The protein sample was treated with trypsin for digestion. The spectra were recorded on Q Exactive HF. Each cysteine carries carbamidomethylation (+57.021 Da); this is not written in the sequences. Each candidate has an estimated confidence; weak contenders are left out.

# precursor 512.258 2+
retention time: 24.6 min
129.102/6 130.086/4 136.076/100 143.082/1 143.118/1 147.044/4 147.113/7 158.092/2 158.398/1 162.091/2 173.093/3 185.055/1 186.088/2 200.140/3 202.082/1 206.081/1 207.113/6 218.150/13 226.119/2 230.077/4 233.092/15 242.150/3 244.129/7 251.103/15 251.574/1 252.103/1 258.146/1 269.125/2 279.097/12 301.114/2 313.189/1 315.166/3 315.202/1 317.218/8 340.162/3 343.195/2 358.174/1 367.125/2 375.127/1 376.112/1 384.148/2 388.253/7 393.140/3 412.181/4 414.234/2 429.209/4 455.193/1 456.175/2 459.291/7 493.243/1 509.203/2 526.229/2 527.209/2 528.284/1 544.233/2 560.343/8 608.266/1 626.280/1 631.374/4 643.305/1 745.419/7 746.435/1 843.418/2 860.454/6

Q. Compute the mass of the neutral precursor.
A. Evaluating 2 × (m/z − 1.00728) gives 1022.501 Da.

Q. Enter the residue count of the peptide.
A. Residue count: 10.

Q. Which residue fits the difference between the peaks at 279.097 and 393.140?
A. The distance between the peaks is 114.043, which fits the residue mass of asparagine (N), 114.043.

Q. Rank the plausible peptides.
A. YDNATAAVAK
How sure: secure, 99%

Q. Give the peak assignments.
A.
147.113 y1+
218.150 y2+
317.218 y3+
388.253 y4+
459.291 y5+
560.343 y6+
631.374 y7+
745.419 y8+
860.454 y9+
279.097 b2+
393.140 b3+
129.102 y1-H2O+
130.086 y1-NH3+
200.140 y2-H2O+
843.418 y9-NH3+
375.127 b3-H2O+
376.112 b3-NH3+
251.103 a2+
143.082 internal AA
158.092 internal NA-CO
173.093 internal AT
186.088 internal NA
202.082 internal DN-CO
226.119 internal ATA-H2O
230.077 internal DN
242.150 internal AAV
244.129 internal ATA
301.114 internal DNA
313.189 internal AAVA
315.166 internal ATAA
343.195 internal TAAV
358.174 internal NATA
136.076 immonium Y